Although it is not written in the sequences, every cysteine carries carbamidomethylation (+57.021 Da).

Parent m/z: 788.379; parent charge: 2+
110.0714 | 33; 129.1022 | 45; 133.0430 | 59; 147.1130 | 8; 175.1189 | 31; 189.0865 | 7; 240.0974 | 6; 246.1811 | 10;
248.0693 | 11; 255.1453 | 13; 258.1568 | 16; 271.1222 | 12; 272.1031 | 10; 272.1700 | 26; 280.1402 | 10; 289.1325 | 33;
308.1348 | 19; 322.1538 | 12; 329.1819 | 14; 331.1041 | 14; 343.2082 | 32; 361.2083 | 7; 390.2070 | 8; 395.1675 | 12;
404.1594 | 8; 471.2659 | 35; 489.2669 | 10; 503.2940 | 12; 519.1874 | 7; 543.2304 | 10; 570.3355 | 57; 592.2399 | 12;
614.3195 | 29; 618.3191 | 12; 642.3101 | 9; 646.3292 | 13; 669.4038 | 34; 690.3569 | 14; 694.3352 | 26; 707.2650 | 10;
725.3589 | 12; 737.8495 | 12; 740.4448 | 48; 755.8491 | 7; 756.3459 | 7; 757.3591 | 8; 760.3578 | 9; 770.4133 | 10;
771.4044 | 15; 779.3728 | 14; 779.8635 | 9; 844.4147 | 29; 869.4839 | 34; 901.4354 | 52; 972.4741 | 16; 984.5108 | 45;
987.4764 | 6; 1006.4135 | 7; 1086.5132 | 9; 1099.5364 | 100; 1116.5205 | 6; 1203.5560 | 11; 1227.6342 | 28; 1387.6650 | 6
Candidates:
  TSCKDDEAVVQAPR (99%)
Mods: only the fixed ones
Molecular formula: C63H106N20O25S
Bonds covered: 13 of 13
Protein match: Nuclear pore complex protein Nup214 (NUP214, P35658)
Precursor neutral mass: 1574.743 Da
Residues whose order the peaks leave open: none
Fragment ions: y1 175.1189, y2 272.1700, y3 343.2082, y4 471.2659, y5 570.3355, y6 669.4038, y7 740.4448, y8 869.4839, y9 984.5108, y10 1099.5364, y11 1227.6342, y11^2+ 614.3195, y12 1387.6650, y12^2+ 694.3352, y13^2+ 737.8495, b2 189.0865, b5 592.2399, b6 707.2650, b9 1006.4135, y2-NH3 255.1453, b3-H2O 331.1041, precursor-H2O^2+ 779.3728, precursor-NH3^2+ 779.8635, internal-SC 248.0693, internal-CK 289.1325, internal-CKD 404.1594, internal-CKDD 519.1874, immonium C(cam) 133.0430
Probably mixed in: EDSCNAGPEDIQSR [z=2] - y3 390.2070, y4 503.2940, y5 618.3191, y7 844.4147, y8 901.4354, y9 972.4741, y10 1086.5132

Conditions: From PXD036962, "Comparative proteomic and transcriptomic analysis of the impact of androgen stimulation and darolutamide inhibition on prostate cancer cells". Species of origin: Homo sapiens. The sample: strain: VCaP; material: prostate cancer cell line. The digestion used trypsin. Instrument: Q Exactive Plus; fragmentation: HCD.